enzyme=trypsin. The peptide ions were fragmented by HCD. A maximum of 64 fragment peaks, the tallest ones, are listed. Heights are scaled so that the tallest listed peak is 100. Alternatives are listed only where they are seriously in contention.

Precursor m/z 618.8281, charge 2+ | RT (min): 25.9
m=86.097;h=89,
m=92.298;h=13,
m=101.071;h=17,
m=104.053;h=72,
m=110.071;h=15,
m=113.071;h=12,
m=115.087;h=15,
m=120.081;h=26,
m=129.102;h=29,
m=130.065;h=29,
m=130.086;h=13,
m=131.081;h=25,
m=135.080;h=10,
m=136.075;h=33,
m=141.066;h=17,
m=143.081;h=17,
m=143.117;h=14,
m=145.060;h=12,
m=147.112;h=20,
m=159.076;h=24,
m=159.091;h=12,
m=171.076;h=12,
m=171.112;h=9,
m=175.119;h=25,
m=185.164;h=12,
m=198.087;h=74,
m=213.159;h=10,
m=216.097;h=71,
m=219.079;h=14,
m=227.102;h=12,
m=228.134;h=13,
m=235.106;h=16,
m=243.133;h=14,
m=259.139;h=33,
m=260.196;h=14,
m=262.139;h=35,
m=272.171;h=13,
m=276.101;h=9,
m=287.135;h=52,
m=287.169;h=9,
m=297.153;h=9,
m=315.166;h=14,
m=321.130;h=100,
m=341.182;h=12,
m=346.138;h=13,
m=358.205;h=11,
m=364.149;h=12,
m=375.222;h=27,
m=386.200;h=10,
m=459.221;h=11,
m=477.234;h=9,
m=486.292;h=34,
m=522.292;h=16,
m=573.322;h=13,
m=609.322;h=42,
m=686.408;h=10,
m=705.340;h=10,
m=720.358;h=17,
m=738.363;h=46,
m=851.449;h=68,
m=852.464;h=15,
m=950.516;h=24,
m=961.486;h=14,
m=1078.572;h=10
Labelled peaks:
147.112: y1
262.139: y2
375.222: y3
522.292: y4
609.322: y5
738.363: y6
851.449: y7
950.516: y8
1078.572: y10
159.076: b2
216.097: b3
287.135: b4
386.200: b5
129.102: y1-18
130.086: y1-17
720.358: y6-18
141.066: b2-18
198.087: b3-18
131.081: a2
259.139: a4
358.205: a5
143.117: internal AV-28
145.060: internal SG
171.112: internal AV
185.164: internal VI-28
213.159: internal VI
228.134: internal GAV
235.106: internal SF
243.133: internal IE
315.166: internal SGAV
346.138: internal ESF-18
364.149: internal ESF
477.234: internal IESF
86.097: L/I immonium
120.081: F immonium
Best hit: ASGAVIESFLDK - 0.99
PTMs: none
Molecular formula: C55H89N13O19
Calculated mass: 1235.6398 Da
Mass error: +1.5 ppm
Intensity explained: 61%
Bonds covered: 10 of 11
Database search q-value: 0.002
Stretches of unproven order: A1-S2